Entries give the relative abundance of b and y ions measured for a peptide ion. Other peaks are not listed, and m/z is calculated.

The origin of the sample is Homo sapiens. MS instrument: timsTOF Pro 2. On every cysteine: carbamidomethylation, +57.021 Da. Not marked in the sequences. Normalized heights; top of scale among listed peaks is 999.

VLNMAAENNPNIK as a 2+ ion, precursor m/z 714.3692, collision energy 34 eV
213.160 <310> [b2]
327.203 <314> [b3]
458.243 <194> [b4]
471.293 <306> [y4]
529.280 <267> [b5]
585.336 <224> [y5]
600.317 <198> [b6]
699.378 <207> [y6]
729.360 <224> [b7]
828.421 <289> [y7]
843.403 <224> [b8]
899.458 <999> [y8]
957.446 <198> [b9]
970.495 <319> [y9]
1054.499 <151> [b10]
1101.536 <366> [y10]
1215.579 <258> [y11]
1328.663 <190> [y12]

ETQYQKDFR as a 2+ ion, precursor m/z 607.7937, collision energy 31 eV
231.098 <932> [b2]
322.187 <661> [y2]
359.156 <999> [b3]
437.214 <770> [y3]
565.309 <391> [y4]
693.368 <661> [y5]
778.373 <338> [b6]
856.431 <702> [y6]
893.400 <688> [b7]
984.490 <554> [y7]

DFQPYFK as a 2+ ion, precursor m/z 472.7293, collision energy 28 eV
263.103 <204> [b2]
294.181 <179> [y2]
391.161 <361> [b3]
457.245 <182> [y3]
488.214 <163> [b4]
554.297 <999> [y4]
651.277 <117> [b5]
682.356 <796> [y5]
829.424 <80> [y6]

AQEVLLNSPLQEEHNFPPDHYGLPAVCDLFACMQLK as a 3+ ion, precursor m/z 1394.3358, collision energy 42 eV
428.214 <646> [b4]
541.298 <329> [b5]
654.382 <999> [b6]
1010.516 <804> [y8]
1166.550 <719> [y20 2+]
1384.642 <621> [y11]

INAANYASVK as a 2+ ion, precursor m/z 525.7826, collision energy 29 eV
228.134 <326> [b2]
299.171 <175> [b3]
333.213 <103> [y3]
370.208 <155> [b4]
404.250 <115> [y4]
484.251 <99> [b5]
567.314 <142> [y5]
647.315 <106> [b6]
681.357 <572> [y6]
718.352 <117> [b7]
752.394 <403> [y7]
805.384 <45> [b8]
823.431 <999> [y8]
937.474 <524> [y9]

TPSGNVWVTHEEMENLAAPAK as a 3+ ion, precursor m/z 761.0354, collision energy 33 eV
218.150 <575> [y2]
286.140 <562> [b3]
315.203 <812> [y3]
386.240 <874> [y4]
457.204 <612> [b5]
457.277 <999> [y5]
540.267 <924> [b10 2+]
556.273 <325> [b6]
669.310 <912> [b12 2+]
670.319 <924> [y12 2+]
684.404 <662> [y7]
720.843 <787> [y13 2+]
742.352 <475> [b7]
770.377 <774> [y14 2+]
799.351 <537> [b14 2+]
813.446 <737> [y8]
841.420 <737> [b8]
863.417 <137> [y15 2+]
912.915 <624> [b16 2+]
912.951 <637> [y16 2+]
942.468 <287> [b9]
944.487 <125> [y9]
948.433 <724> [b17 2+]
983.952 <674> [b18 2+]
998.483 <587> [y18 2+]
1041.999 <637> [y19 2+]
1073.530 <262> [y10]
1079.527 <575> [b10]
1090.526 <125> [y20 2+]
1202.572 <275> [y11]